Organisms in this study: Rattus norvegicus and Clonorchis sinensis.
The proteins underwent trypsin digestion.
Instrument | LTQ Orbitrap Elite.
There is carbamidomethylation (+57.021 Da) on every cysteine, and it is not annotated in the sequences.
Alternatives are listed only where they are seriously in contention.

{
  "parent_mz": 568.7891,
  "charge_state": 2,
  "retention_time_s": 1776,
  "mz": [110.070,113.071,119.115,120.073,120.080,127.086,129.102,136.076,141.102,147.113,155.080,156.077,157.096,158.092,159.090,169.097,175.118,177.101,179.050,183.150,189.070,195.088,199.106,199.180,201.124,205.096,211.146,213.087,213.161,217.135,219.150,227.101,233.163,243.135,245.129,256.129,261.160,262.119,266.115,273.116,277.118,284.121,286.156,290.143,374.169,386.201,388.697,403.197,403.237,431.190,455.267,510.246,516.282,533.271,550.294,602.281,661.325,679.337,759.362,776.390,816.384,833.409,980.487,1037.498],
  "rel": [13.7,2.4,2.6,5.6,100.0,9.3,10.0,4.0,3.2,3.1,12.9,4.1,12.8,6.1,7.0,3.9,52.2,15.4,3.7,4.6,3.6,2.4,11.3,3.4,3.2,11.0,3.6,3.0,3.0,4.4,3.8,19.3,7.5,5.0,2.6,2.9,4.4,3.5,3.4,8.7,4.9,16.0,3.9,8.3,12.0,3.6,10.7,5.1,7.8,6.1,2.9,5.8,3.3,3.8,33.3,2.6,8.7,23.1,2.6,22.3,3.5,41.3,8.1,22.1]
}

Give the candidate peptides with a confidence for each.
VGFGPEFLDR
Reliability: almost certain, 99%

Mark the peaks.
175.118 = y1, 290.143 = y2, 550.294 = y4, 679.337 = y5, 776.390 = y6, 388.697 = y6++, 833.409 = y7, 1037.498 = y9, 157.096 = b2, 158.092 = y1-NH3, 273.116 = y2-NH3, 386.201 = y3-NH3, 533.271 = y4-NH3, 661.325 = y5-H2O, 759.362 = y6-NH3, 816.384 = y7-NH3, 510.246 = y9-H2O++, 286.156 = b3-H2O, 129.102 = a2, 127.086 = internal GP-CO, 155.080 = internal GP, 177.101 = internal GF-CO, 199.106 = internal PE-CO, 205.096 = internal GF, 227.101 = internal PE, 233.163 = internal FL-CO, 261.160 = internal FL, 262.119 = internal GFG, 277.118 = internal EF, 284.121 = internal GPE, 374.169 = internal PEF, 431.190 = internal FGPE, 602.281 = internal PEFLD, 120.080 = imm(F)

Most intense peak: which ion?
mz=120.080; ion=imm(F); description=the immonium ion of phenylalanine

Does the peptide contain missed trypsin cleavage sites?
No missed sites.

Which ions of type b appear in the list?
b2.

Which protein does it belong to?
Dye-decolorizing peroxidase YfeX (CSKR_106515, A0A419PJB7, Clonorchis sinensis), residues 245 to 254; the same sequence is also encoded elsewhere (other genes: 1).